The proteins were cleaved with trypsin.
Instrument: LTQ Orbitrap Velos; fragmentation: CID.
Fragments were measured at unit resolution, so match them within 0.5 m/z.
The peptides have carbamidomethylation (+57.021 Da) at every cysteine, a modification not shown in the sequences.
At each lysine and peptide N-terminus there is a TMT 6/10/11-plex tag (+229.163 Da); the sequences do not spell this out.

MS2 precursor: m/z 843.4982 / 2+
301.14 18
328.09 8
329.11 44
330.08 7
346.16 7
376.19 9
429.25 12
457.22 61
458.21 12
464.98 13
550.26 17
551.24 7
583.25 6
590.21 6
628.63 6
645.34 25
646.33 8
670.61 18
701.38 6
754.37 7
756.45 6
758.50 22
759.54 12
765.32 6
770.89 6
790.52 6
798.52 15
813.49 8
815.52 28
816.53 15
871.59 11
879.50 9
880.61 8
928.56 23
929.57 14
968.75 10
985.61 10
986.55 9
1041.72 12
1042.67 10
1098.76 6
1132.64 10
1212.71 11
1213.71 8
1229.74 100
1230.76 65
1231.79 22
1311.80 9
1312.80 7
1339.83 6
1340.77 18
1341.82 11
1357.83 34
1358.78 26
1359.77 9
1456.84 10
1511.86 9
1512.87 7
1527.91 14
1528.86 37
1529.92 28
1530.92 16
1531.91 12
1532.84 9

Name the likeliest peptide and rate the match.
  VQPFNLLGGGVLSR - very strong, 99%

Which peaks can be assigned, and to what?
645.34 = y_7, 758.50 = y_8, 871.59 = y_9, 985.61 = y_10, 1132.64 = y_11, 1229.74 = y_12, 1357.83 = y_13, 329.11 = b_1, 457.22 = b_2, 701.38 = b_4, 815.52 = b_5, 928.56 = b_6, 1041.72 = b_7, 1098.76 = b_8, 1212.71 = b_10, 1311.80 = b_11, 1511.86 = b_13, 1339.83 = y_13-H2O, 1340.77 = y_13-NH3, 670.61 = y_13-H2O²⁺, 798.52 = b_5-NH3, 301.14 = a_1, 429.25 = a_2, 458.21 = b_2+i, 646.33 = y_7+i, 759.54 = y_8+i, 816.53 = b_5+i, 929.57 = b_6+i, 1042.67 = b_7+i, 1213.71 = b_10+i, 1230.76 = y_12+i, 1312.80 = b_11+i, 1341.82 = y_13-NH3+i, 1358.78 = y_13+i, 1512.87 = b_13+i